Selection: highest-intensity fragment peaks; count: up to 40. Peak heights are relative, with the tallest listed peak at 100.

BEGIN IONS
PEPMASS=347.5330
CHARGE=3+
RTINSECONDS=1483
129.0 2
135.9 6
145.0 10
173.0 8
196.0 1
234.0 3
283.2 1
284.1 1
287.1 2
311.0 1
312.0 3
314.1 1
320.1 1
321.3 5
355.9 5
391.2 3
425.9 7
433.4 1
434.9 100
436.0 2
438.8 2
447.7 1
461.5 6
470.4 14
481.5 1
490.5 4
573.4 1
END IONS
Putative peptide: TASAHLKGGAK - 99%
Chemical formula: C44H77N15O14
Precursor error: -0.3 ppm
Bond coverage: 4 of 10
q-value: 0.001
Marked peaks: a2 145.0, b2 173.0, y7++ 355.9, y8++ 391.2, y9-H2O++ 425.9, y9++ 434.9, y10-H2O++ 461.5, y10++ 470.4

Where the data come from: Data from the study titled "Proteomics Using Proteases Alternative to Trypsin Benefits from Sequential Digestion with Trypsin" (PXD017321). organism=Schizosaccharomyces pombe OY26. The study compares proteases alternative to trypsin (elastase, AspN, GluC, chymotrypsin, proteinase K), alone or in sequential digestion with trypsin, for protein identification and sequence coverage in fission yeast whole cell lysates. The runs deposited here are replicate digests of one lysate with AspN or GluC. Conditions of this sample: strain: oy26; material: whole cell lysate; extract: in-gel digest with GluC. The peptides come from proteins digested with Glu-C. The instrument was LTQ Orbitrap Elite, and the fragmentation method was CID. Fragment masses are of low resolution, good to about 0.5 m/z.